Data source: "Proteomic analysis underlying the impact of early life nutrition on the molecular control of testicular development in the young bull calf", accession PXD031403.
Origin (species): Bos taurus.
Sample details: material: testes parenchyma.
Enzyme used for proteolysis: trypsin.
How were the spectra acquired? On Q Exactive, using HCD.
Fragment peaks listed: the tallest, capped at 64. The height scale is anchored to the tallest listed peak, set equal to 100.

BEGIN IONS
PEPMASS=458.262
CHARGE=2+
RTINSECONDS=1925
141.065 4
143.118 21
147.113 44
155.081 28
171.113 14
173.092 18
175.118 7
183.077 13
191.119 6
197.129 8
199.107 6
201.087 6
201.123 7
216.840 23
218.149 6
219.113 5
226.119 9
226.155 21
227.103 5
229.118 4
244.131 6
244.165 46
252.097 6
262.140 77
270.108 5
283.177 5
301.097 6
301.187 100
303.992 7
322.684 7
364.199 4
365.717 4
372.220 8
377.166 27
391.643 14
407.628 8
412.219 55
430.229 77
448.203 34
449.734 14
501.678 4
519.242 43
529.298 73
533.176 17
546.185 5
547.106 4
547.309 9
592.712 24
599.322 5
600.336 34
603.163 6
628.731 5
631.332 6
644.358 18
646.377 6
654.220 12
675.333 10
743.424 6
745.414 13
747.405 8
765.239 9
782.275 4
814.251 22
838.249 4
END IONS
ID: AVTPSLEAK
Probability correct: 99%
Mods: none; Theoretical neutral mass: 914.5073 Da; Share of listed intensity explained: 24%; Backbone bonds with an ion: 5 of 8; Source protein: Ataxin 2 (ATXN2, E1BE88); Protein positions: 733-741; Precursor neutral mass: 914.509 Da; Residues whose order the peaks leave open: A1-V2, S5-E7
Annotation:
mz,ion
143.12,a2
147.11,y1
171.11,b2
201.12,y2-NH3
218.15,y2
244.17,a3
322.68,y6++
364.20,y7-H2O++
529.30,y5-H2O
547.31,y5
644.36,y6
745.41,y7